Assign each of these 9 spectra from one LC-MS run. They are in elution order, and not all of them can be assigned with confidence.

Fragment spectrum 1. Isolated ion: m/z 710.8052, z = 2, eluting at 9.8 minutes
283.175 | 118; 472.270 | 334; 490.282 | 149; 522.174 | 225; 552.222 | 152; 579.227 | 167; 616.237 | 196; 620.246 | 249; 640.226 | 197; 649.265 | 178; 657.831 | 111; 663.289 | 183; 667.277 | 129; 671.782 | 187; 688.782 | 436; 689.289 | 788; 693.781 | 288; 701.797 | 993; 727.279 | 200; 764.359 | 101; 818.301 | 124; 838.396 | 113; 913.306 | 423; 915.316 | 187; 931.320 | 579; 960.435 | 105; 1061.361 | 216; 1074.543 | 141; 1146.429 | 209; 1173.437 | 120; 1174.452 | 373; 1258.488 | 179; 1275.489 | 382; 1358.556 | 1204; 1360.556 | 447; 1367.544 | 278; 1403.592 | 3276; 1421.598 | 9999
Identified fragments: none made
Ranking: no peptide assigned

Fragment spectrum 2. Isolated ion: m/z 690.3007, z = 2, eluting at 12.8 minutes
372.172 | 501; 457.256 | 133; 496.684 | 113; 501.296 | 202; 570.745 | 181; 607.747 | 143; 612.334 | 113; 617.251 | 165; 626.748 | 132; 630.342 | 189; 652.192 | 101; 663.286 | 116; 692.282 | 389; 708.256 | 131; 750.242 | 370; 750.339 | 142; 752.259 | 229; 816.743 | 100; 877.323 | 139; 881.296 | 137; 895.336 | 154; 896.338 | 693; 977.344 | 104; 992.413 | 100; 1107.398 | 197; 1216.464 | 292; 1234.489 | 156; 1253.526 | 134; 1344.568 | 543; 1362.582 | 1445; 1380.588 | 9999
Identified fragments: none made
Ranking: not identified

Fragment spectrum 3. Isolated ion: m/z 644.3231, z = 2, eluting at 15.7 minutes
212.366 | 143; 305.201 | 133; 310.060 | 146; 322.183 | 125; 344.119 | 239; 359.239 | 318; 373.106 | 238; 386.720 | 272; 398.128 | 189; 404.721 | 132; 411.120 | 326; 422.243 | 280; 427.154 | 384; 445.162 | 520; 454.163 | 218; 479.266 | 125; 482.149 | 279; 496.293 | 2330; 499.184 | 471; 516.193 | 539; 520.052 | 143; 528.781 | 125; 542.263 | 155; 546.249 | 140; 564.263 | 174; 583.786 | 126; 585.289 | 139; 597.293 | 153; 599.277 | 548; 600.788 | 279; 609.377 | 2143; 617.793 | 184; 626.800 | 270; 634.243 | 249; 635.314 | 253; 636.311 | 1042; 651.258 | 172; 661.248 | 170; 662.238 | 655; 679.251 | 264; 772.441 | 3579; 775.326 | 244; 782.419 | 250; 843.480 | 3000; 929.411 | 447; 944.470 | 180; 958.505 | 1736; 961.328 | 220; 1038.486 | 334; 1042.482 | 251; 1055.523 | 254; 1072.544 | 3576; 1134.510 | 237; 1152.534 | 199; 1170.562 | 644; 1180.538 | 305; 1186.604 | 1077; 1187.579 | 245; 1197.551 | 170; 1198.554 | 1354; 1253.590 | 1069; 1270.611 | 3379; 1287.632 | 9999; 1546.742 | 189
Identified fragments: none made
Ranking: no confident match

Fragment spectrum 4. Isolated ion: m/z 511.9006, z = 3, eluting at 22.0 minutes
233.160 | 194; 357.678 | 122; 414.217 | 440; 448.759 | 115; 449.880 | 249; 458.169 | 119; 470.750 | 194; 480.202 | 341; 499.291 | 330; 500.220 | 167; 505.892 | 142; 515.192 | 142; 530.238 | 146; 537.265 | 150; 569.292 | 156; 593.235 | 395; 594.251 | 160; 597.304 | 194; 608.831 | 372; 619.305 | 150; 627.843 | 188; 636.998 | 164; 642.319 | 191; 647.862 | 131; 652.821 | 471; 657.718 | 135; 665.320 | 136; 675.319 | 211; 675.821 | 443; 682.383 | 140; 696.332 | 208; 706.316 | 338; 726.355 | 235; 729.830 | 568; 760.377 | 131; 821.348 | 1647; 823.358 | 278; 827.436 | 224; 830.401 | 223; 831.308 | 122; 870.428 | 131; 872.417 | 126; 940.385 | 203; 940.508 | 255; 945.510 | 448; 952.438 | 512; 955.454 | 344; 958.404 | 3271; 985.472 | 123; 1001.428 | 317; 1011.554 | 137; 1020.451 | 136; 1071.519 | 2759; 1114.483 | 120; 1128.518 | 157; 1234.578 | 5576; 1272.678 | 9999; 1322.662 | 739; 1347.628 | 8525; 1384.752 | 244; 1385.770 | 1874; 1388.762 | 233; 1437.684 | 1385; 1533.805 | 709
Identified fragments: 593.235 -> y5+, 706.316 -> y6+ +L, 821.348 -> y7+ +D, 958.404 -> y8+ +H, 1347.628 -> y11+ +LYI, 449.880 -> y11+++, 940.385 -> y8-H2O+, 665.320 -> y11-H2O++, 729.830 -> y12-H2O++, 505.892 -> parent-H2O+++
Ranking:
  GELYIHDLDDESK (80%)

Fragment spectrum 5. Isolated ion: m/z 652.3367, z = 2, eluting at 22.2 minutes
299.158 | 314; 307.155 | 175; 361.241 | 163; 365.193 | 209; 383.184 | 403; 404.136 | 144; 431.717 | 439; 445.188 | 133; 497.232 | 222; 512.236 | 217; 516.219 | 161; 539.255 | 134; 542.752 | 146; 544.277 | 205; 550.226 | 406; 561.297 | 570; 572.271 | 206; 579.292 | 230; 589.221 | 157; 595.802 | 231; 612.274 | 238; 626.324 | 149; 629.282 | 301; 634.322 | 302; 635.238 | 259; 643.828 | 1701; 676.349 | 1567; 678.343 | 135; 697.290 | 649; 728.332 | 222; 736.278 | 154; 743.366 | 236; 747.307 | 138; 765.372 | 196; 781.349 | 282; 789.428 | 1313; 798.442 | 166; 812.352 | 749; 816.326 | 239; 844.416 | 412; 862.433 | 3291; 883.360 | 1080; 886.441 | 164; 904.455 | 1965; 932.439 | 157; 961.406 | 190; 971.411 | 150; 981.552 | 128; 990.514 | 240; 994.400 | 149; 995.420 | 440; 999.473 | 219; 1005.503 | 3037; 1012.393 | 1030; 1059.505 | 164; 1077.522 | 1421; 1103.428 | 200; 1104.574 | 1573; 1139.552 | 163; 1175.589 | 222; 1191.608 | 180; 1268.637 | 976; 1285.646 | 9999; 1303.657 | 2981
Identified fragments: 361.241 -> y3+ +TIK, 676.349 -> y6+ +DAE, 789.428 -> y7+ +L, 904.455 -> y8+ +D, 1005.503 -> y9+ +T, 1104.574 -> y10+ +V, 1175.589 -> y11+ +A, 743.366 -> b7+, 886.441 -> y8-H2O+, 544.277 -> y10-NH3++, 579.292 -> y11-H2O++, 383.184 -> b4-NH3+, 497.232 -> b5-H2O+, 1139.552 -> b11-H2O+, 643.828 -> parent-NH3++, 1303.657 -> parent+, 445.188 -> int. TDLD
Ranking:
  QAVTDLDAETIK (99%)
Monoisotopic mass: 1302.6667 Da | Explained intensity: 37% | Source protein: BAR domain-containing protein (PDIGIT_LOCUS6336, A0A9W4UFD5) | Order not shown by the fragments: A8-E9, T10-K12

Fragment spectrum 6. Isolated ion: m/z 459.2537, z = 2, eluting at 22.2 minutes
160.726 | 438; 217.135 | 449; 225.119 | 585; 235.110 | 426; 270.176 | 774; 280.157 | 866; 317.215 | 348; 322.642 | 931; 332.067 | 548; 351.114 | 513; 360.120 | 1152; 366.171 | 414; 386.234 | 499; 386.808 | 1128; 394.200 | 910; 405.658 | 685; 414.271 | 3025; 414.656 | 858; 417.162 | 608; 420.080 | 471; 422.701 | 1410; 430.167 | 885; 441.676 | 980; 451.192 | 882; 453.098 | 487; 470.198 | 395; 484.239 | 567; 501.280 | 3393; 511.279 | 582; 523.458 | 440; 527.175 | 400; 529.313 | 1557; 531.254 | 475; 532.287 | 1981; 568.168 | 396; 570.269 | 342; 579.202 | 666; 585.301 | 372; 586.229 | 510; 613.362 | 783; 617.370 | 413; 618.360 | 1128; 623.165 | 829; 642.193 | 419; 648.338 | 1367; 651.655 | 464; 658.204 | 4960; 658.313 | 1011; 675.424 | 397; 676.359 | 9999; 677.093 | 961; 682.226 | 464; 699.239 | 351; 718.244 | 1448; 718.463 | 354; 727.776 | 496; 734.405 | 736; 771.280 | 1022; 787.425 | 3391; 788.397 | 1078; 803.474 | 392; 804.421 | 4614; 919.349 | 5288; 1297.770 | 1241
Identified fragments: 317.215 -> y3+ +VAK, 414.271 -> y4+ +P, 676.359 -> y6+ +FD, 804.421 -> y7+ +Q, 511.279 -> y5-H2O+, 394.200 -> y7-NH3++, 225.119 -> b2-NH3+
Ranking:
  LQFDPVAK (45%)

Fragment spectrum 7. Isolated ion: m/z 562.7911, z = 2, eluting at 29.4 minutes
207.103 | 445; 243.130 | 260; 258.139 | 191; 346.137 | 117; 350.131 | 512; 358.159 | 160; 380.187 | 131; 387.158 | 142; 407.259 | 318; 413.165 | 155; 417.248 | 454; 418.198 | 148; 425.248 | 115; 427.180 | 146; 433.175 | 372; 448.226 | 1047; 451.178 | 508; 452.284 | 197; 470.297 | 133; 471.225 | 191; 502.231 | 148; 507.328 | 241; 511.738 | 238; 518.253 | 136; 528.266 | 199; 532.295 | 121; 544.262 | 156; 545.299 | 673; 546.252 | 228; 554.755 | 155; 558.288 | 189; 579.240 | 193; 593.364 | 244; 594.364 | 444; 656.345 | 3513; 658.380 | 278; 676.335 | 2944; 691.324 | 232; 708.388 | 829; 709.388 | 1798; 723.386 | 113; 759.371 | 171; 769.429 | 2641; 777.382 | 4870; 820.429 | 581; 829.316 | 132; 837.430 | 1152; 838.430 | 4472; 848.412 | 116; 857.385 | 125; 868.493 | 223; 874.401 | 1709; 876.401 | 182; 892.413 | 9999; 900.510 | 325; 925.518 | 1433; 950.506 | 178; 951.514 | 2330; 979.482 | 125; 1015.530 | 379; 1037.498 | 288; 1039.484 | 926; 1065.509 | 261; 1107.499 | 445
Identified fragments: 407.259 -> y3+ +FLK, 593.364 -> y5+ +SV, 708.388 -> y6+ +D, 837.430 -> y7+ +E, 950.506 -> y8+ +L
Ranking:
  SSLEDSVFLK (75%)
Likely interfering peptide: SFDTLDSWR (2+, m/z 563.76): 350.131 -> b3+, 448.226 -> y3+, 451.178 -> b4+, 676.335 -> y5+, 777.382 -> y6+, 892.413 -> y7+, 1039.484 -> y8+

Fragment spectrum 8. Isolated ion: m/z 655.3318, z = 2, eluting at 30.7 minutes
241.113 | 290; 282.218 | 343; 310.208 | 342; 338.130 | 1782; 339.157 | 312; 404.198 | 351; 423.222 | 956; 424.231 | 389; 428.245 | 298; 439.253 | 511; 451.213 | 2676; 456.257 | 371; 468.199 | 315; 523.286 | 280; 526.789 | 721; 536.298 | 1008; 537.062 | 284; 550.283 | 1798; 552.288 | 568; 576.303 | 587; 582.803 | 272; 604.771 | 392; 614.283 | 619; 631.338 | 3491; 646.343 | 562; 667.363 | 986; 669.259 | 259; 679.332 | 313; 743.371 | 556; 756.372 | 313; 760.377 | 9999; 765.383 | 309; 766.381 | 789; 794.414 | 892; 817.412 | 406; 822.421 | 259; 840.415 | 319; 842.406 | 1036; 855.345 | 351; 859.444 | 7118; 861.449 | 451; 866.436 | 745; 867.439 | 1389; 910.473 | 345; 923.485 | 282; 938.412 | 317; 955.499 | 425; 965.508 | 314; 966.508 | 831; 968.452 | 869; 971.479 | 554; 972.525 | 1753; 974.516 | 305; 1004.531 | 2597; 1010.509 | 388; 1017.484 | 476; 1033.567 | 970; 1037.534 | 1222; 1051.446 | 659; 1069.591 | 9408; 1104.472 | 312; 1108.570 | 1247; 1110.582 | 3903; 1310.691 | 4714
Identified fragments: none made
Ranking: no peptide assigned

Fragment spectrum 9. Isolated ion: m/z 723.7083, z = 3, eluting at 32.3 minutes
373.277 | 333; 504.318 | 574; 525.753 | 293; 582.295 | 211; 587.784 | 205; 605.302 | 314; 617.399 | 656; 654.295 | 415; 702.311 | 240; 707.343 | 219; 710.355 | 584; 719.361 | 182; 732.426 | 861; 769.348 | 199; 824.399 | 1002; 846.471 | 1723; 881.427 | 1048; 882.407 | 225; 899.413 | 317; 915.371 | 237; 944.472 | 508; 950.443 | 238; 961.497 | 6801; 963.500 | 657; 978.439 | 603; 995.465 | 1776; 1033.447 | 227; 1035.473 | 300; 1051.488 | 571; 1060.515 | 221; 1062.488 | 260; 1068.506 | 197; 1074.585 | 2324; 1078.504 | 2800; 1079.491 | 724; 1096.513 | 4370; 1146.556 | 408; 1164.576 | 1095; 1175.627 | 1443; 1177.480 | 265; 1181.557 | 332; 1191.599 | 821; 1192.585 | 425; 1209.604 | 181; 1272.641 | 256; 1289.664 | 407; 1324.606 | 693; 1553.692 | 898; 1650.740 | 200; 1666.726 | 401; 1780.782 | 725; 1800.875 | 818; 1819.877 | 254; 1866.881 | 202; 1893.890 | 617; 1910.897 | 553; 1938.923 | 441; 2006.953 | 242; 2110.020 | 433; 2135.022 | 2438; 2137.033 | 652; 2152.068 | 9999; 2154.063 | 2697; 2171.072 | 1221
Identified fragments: none made
Ranking: no peptide assigned

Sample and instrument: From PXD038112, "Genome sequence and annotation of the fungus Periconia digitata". Taxonomy: Periconia digitata. The sample: strain: Y3 (CNCM I-4278); material: mycelium. Digestion enzyme: trypsin. The mass spectrometer used for acquisition was timsTOF Pro.